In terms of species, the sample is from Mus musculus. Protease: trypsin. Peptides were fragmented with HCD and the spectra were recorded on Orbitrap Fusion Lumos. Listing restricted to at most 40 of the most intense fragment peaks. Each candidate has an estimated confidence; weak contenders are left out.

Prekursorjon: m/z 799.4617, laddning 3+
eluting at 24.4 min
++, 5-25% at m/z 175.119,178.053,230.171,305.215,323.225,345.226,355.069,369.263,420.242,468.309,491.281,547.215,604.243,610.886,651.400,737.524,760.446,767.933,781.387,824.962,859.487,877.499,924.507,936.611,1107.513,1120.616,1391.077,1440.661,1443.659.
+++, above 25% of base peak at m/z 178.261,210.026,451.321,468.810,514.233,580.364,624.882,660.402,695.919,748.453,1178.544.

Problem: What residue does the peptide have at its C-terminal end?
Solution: K, that is, lysine.

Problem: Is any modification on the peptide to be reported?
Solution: Yes, the peptide bears a TMTpro tag on the N-terminus, a TMTpro tag on K1 and a TMTpro tag on K14.

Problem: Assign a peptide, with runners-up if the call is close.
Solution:
#1 [TMTpro]-K[TMTpro]AQPSQAAEEPAEK[TMTpro], probability 0.99

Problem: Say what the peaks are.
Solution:
y1 451.32
y2 580.36
y3 651.40
y4 748.45
y5 877.50
b1 737.52
b1^2 369.26
b3 936.61
b3^2 468.81
b6^2 624.88
b7^2 660.40
b8^2 695.92
b9^2 760.45
b10^2 824.96
y5-H2O 859.49
tag ion 305.22

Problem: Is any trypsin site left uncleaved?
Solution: Yes: after K1 (1 in all).